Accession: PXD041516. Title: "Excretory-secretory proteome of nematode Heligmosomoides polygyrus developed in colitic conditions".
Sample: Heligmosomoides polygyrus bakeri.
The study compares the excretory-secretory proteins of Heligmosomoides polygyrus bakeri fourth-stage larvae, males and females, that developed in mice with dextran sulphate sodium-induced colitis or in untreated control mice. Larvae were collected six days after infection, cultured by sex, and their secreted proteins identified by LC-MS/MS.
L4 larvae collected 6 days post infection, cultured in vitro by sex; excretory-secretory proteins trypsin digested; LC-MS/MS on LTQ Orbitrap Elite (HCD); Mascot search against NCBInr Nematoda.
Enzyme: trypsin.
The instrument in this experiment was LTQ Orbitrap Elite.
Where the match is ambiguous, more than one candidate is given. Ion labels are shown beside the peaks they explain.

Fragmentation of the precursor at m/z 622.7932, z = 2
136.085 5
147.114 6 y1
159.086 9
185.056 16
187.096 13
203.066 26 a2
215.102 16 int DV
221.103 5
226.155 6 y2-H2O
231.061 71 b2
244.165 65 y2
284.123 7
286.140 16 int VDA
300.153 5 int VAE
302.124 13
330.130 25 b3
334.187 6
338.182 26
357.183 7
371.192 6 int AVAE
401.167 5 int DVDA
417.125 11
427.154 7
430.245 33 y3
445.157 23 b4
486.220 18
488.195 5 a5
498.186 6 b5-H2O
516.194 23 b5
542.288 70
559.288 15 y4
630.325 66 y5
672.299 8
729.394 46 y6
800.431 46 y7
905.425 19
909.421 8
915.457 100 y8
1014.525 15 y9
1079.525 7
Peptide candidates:
  DDVDAVAEWPK (0.99)
Modifications: none | Calculated monoisotopic mass: 1243.5721 Da | Intensity explained: 71% | Bonds covered: 9 of 10 | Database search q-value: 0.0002 | From protein: Salivary lipocalin (HPBE_LOCUS10162, A0A183FQW0) | Residues: 19-29 | Organism: Heligmosomoides polygyrus | Specificity: one end was not made by the enzyme | Order not fixed by the main ion series: none